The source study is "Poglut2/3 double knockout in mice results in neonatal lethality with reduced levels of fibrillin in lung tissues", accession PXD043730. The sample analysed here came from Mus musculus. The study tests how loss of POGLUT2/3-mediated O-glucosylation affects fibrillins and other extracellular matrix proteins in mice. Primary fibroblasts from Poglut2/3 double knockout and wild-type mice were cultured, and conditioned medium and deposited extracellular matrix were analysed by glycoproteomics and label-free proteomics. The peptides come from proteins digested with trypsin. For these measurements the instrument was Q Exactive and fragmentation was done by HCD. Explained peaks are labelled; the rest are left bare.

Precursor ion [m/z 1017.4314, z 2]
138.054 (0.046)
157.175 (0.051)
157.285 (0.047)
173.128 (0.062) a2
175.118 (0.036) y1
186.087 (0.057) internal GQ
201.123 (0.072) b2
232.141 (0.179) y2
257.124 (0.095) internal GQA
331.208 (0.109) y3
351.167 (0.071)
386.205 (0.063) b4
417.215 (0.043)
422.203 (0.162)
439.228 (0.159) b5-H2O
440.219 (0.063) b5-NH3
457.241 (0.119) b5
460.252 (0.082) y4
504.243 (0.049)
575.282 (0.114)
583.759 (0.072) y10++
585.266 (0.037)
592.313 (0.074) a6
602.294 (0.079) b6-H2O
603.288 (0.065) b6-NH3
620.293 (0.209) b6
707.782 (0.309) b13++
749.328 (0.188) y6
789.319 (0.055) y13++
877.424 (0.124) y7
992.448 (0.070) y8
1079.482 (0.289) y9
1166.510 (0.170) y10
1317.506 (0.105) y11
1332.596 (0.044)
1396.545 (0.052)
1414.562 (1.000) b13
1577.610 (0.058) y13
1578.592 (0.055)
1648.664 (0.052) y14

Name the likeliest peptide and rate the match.
SLGQAYPC(+47.98)SSDKEC(+57.02)EVGR
Est. probability: 90%